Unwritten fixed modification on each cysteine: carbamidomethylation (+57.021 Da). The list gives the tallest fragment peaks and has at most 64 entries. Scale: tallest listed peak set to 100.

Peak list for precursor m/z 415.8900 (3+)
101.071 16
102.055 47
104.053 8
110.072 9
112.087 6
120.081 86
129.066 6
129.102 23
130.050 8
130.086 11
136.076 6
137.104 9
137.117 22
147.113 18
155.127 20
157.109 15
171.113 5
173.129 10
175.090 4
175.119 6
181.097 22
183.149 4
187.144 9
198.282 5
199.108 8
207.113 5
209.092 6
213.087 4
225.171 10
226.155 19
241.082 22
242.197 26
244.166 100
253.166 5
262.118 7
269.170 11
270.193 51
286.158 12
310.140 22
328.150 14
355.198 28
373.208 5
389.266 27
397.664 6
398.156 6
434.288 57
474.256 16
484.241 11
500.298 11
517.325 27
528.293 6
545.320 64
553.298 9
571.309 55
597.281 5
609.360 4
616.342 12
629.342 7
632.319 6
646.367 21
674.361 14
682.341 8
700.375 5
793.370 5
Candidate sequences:
- RIFQEPTEPK via the M+1 peak [good]
Matched intensity: 69%
Precursor neutral mass: 1244.648 Da (M+1 peak)
Peak annotations: 101.071 is immonium Q; 102.055 is immonium E; 112.087 is immonium R-NH3; 120.081 is immonium F; 129.102 is y1-H2O; 130.086 is y1-NH3; 147.113 is y1; 171.113 is internal PT-CO; 181.097 is internal PT-H2O; 199.108 is internal PT; 226.155 is y2-H2O; 242.197 is a2; 244.166 is y2; 253.166 is b2-NH3; 270.193 is b2; 286.158 is y5(2+); 310.140 is internal EPT-H2O; 328.150 is internal EPT; 355.198 is y3-H2O; 373.208 is y3; 389.266 is a3; 474.256 is y4; 517.325 is a4; 528.293 is b4-NH3; 545.320 is b4; 553.298 is y5-H2O; 571.309 is y5; 646.367 is a5; 674.361 is b5; 682.341 is y6-H2O

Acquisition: The biological source of the sample is Homo sapiens. Experimental condition: strain: HEK293; material: cells; extract: total proteome; method: SILAC labelling; fraction: 04. The sample was digested using trypsin. The data were collected using HCD fragmentation.